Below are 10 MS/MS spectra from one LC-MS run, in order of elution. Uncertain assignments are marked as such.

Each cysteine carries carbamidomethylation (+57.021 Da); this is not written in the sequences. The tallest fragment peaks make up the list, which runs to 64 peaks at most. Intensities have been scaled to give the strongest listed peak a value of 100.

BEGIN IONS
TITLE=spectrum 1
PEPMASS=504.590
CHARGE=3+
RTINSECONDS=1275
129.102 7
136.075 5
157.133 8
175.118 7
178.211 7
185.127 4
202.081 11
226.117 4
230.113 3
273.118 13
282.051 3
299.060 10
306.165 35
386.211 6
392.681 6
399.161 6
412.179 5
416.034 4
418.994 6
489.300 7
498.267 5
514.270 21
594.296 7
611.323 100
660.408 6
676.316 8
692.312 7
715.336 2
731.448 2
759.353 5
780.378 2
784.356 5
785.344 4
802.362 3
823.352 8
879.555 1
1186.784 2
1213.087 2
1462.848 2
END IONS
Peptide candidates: {"SNAITNNSVPGAPNR": "99%"}
Mods: none
Protein: DNA-directed RNA polymerase subunit beta (rpoB, P60281)
Peaks accounted for: 157.133: AI-CO internal; 175.118: y1; 185.127: AI internal; 202.081: b2; 226.117: PGA internal; 273.118: b3; 306.165: y6++; 386.211: y3; 514.270: y5; 594.296: y6-NH3; 611.323: y6; 715.336: b7; 784.356: b8-H2O; 785.344: b8-NH3; 802.362: b8

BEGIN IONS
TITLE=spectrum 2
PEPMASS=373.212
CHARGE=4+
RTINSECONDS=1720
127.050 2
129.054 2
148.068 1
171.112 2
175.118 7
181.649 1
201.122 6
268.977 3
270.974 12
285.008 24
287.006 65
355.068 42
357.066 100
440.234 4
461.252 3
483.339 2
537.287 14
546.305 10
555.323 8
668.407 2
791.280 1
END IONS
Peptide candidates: {"IGDIGLLRDPGAHR": "90%"}
Mods: none
Protein: Selenocysteine-specific translation elongation factor, SelB (MSMEI_1810, I7FYX6)
Peaks accounted for: 171.112: b2; 175.118: y1; 440.234: y4; 461.252: y8++; 537.287: y5; 546.305: y10++

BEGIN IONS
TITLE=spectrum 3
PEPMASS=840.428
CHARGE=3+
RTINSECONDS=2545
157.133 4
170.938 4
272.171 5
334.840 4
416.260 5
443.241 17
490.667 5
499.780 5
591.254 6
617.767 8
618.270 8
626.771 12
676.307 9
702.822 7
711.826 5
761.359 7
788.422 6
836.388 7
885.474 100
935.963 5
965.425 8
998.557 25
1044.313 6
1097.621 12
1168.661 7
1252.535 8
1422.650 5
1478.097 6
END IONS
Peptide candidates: {"YRATGTDAEESAVAVLPAAETAVAR": "90%"}
Mods: none
Peaks accounted for: 416.260: y4; 443.241: y9++; 499.780: y10++; 591.254: b11++; 617.767: b12-H2O++; 618.270: b12-H2O++ M+1; 626.771: b12++; 676.307: b13++; 702.822: b14-H2O++; 711.826: b14++; 761.359: b15++; 788.422: y8; 836.388: b8; 885.474: y9; 965.425: b9; 998.557: y10; 1097.621: y11; 1168.661: y12; 1252.535: b12; 1422.650: b14

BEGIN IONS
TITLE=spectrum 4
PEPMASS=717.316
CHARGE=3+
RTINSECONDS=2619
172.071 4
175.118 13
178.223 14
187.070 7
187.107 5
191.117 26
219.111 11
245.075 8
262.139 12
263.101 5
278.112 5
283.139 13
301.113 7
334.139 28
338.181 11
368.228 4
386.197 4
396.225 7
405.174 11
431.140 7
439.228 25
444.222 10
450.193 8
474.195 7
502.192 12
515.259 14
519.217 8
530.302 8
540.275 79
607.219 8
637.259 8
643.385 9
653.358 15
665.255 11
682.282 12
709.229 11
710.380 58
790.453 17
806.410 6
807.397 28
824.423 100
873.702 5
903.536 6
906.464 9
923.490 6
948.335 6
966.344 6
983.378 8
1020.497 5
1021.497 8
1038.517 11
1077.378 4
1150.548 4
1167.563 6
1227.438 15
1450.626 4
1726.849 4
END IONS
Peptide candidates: {"AFDANYDGEEDVNGLTTYR": "99%"}
Mods: none
Protein: Conserved membrane protein (MSMEI_0310, I7G1K3)
Peaks accounted for: 172.071: NG internal; 175.118: y1; 187.070: DA internal; 191.117: a2; 219.111: b2; 245.075: ED internal; 263.101: FD internal; 278.112: NY internal; 301.113: DAN internal; 334.139: b3; 338.181: y2; 405.174: b4; 431.140: DGEE internal; 439.228: y3; 502.192: b5-NH3; 519.217: b5; 540.275: y4; 653.358: y5; 665.255: b6-NH3; 682.282: b6; 710.380: y6; 806.410: y7-H2O; 807.397: y7-NH3; 824.423: y7; 906.464: y8-NH3; 923.490: y8; 966.344: b9-NH3; 983.378: b9; 1021.497: y9-NH3; 1038.517: y9; 1167.563: y10; 1227.438: b11; 1450.626: y13-H2O

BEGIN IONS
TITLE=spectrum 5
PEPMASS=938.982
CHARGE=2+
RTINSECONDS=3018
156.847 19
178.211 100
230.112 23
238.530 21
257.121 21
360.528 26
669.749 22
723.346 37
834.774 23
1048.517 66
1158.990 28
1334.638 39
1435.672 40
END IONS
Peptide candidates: {"TGAVLTGQTPLDAQYWR": "90%"}
Mods: none
Protein: Polyketide synthase (pks, Q3L885)
Peaks accounted for: 230.112: b3; 723.346: y5; 1048.517: y8; 1334.638: y11; 1435.672: y12

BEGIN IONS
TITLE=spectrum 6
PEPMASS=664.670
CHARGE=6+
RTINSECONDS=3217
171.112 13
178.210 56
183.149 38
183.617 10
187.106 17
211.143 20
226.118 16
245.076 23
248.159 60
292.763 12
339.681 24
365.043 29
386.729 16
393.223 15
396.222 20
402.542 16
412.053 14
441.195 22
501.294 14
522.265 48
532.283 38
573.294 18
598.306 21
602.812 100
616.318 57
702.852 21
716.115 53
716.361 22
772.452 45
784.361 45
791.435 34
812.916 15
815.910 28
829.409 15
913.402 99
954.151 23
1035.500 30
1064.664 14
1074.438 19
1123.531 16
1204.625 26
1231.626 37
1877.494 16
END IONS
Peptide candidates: {"HAAIEFDEPIPSATALHLPLDDPQEAPDGYPIKADTK": "90%"}
Mods: none
Protein: LGFP repeat protein (MSMEG_2739, A0QVY4)
Peaks accounted for: 183.149: PI-CO internal; 211.143: PI internal; 226.118: PQ internal; 245.076: DE internal; 248.159: y2; 386.729: y7++; 393.223: b4; 441.195: PLDD internal; 522.265: b5; 602.812: y11++; 702.852: y13++; 772.452: y7; 784.361: b7; 913.402: b8; 954.151: y27+++; 1035.500: y19++; 1123.531: b10; 1204.625: y11

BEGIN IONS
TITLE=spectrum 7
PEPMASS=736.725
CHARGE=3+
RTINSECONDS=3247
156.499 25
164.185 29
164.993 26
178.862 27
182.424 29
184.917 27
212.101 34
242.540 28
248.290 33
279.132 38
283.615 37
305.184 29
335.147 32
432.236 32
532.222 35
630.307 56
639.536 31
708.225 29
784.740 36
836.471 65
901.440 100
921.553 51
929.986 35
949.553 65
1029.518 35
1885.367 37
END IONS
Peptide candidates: {"VRNPLGAAGLPGGFPDLSNMPK": "60%", "none of these": "40%"}
Peaks accounted for: 212.101: PGG internal; 630.307: y12++; 836.471: b9; 901.440: y8; 949.553: b10

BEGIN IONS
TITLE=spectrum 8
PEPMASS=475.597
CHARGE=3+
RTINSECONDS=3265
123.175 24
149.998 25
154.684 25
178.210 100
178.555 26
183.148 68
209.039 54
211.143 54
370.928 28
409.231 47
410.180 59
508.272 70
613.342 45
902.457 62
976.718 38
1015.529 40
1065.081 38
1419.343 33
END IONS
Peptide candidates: {"GAAPILGWLAHYR": "90%"}
Mods: none
Peaks accounted for: 409.231: y10+++; 508.272: y8++; 613.342: y10++; 902.457: y7; 1015.529: y8

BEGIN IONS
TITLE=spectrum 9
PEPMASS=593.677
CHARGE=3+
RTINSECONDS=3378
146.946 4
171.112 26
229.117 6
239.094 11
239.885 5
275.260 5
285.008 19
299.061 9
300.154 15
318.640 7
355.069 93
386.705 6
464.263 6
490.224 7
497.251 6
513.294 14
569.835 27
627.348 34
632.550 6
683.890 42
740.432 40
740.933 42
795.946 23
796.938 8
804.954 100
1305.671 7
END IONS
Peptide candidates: {"AVELLDLVGIAQPERR": "90%"}
Mods: none
Protein: ABC transporter, ATP-binding protein OppD (oppD, A0R260)
Peaks accounted for: 171.112: b2; 229.117: VE internal; 300.154: b3; 513.294: y9++; 569.835: y10++; 627.348: y11++; 683.890: y12++; 740.432: y13++; 740.933: y13++ M+1; 795.946: y14-H2O++; 804.954: y14++

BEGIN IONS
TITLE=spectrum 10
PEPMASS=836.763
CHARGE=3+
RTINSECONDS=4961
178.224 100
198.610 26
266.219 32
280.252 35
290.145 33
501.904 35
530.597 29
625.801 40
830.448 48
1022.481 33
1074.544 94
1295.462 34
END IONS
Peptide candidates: {"LDGVHSADNIVEAISSAVQQIADR": "60%", "none of these": "40%"}
Peaks accounted for: 290.145: y2; 625.801: b12++; 1022.481: b10; 1074.544: y10

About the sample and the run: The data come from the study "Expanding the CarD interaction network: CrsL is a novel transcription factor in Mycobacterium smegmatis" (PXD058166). The sample was prepared from Mycolicibacterium smegmatis. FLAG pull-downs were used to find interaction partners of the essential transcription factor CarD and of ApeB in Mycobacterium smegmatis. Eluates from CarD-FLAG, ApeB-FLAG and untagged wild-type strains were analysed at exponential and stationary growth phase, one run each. Sample conditions: material: cells; genotype: CarD-FLAG; treatment: anhydrotetracycline induction; dose: 1 ng/mL anhydrotetracycline; time: stationary phase (24 h); medium: Middlebrook 7H9 with 0.2% glycerol and 0.05% Tween 80; extract: anti-FLAG immunoprecipitation eluate. The proteins underwent trypsin digestion. Mass spectrometer Orbitrap Fusion Lumos, fragmentation HCD.